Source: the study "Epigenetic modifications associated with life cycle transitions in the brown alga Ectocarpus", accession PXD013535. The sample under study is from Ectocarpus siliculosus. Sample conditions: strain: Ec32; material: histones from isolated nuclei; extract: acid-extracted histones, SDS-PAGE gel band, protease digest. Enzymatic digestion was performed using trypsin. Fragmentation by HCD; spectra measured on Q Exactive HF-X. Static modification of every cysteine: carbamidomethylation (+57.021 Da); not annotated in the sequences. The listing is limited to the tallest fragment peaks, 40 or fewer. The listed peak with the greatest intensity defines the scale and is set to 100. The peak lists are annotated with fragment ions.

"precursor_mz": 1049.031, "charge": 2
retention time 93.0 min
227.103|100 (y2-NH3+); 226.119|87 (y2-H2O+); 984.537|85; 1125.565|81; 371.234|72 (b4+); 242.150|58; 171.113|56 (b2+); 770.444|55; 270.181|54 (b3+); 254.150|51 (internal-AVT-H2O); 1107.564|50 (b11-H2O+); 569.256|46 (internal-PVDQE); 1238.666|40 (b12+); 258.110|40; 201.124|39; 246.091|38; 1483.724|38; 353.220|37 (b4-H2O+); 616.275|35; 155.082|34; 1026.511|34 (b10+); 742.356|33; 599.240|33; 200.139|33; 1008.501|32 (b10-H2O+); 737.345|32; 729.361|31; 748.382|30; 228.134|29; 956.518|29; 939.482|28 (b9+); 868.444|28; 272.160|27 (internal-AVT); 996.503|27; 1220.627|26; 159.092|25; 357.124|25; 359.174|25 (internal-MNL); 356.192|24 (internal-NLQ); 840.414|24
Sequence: VAVTPVDQESVLQEMNLQP (prob. 0.90)
Theoretical neutral mass: 2096.0460 Da
Explained intensity: 46%
Cleavages seen: 6 of 18
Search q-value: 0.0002
Protein: Uncharacterized protein (Esi_0207_0029, D7FQR1)
Protein positions: 172-190
Taxon: Ectocarpus siliculosus
Precursor neutral mass: 2096.047 Da
Order not fixed by the main ion series: V1-A2, P5-E9, V11-L12, Q13-P19